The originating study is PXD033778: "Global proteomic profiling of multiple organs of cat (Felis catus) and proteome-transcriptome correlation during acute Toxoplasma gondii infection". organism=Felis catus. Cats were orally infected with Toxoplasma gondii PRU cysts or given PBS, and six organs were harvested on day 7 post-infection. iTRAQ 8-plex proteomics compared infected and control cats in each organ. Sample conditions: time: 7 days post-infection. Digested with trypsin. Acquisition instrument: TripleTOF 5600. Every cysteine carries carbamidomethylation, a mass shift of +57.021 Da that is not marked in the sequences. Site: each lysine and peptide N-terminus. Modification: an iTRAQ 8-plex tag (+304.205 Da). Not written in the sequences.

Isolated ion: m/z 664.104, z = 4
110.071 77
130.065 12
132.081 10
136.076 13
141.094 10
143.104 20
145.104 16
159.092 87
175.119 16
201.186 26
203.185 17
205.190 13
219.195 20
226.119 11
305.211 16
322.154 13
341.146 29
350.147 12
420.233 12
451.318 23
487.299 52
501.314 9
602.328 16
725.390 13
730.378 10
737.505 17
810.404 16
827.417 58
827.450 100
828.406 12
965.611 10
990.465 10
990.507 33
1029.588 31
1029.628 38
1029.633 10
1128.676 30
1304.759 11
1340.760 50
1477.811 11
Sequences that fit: {"KYEVPDHWYPQDLQAR": "99%"}
Mods: only the fixed ones | Explained intensity: 65% | Bond coverage: 11 of 15 | Neutral mass: 2652.387 Da | Order not fixed by the main ion series: Y2-E3, P5-D6, L13-A15
Assignments:
110.071: immonium H
136.076: immonium Y
159.092: immonium W
175.119: y1
226.119: PQ internal
305.211: intact tag
322.154: WY-CO internal
341.146: PQD internal
350.147: WY internal
487.299: y4
602.328: y5
730.378: y6
737.505: b1
810.404: y7-NH3
827.450: y7
990.507: y8
1029.628: b3
1128.676: b4
1340.760: b6
1477.811: b7